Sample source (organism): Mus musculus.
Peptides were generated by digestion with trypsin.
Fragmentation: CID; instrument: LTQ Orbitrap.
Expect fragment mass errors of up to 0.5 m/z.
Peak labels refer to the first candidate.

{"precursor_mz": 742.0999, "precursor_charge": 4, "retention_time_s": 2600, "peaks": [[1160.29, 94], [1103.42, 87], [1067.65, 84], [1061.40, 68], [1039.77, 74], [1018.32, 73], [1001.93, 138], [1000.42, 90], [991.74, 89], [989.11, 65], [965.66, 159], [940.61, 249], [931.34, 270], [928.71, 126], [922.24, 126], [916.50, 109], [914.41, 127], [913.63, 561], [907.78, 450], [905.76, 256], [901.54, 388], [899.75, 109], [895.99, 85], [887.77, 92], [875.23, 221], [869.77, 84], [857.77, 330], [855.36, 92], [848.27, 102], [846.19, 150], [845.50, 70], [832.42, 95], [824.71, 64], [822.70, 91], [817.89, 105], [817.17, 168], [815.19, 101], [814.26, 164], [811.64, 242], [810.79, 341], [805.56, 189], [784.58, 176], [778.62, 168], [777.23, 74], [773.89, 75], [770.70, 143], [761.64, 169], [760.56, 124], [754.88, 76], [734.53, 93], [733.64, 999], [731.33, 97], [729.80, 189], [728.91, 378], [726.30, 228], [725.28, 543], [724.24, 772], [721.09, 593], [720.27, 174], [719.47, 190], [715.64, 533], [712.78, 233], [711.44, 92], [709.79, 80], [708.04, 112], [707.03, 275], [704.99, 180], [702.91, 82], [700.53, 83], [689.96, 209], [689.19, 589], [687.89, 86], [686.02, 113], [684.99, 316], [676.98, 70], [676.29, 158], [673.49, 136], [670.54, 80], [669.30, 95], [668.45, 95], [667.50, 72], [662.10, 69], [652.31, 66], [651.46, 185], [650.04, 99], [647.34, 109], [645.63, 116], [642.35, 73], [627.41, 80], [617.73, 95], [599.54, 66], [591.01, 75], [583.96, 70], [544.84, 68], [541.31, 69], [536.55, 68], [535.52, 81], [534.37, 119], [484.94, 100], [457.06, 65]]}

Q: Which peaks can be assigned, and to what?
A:
- y5, 534.37
- y6 +L, 647.34
- y8 +AN, 832.42
- y14++, 721.09
- y15++ +V, 770.70
- y17++ +SS, 857.77
- y27+++, 913.63
- b21++, 1067.65
- b23++ +AN, 1160.29
- b10-H2O, 1000.42
- b9 or y18++, 931.34

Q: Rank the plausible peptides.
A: NLDSSPETSSSM(+15.99)SSVPHSSSIANLQTASK [confident]

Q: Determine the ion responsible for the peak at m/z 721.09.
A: At m/z 721.09: y14++, corresponding to the last 14 residues (PHSSSIANLQTASK), charge 2+.

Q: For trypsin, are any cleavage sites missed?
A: Zero missed sites.

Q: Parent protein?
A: DmX-like protein 2 (Dmxl2, Q8BPN8), residues 942 to 970.

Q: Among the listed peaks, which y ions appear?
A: y5, y6, y8, y14, y15, y17 and y27.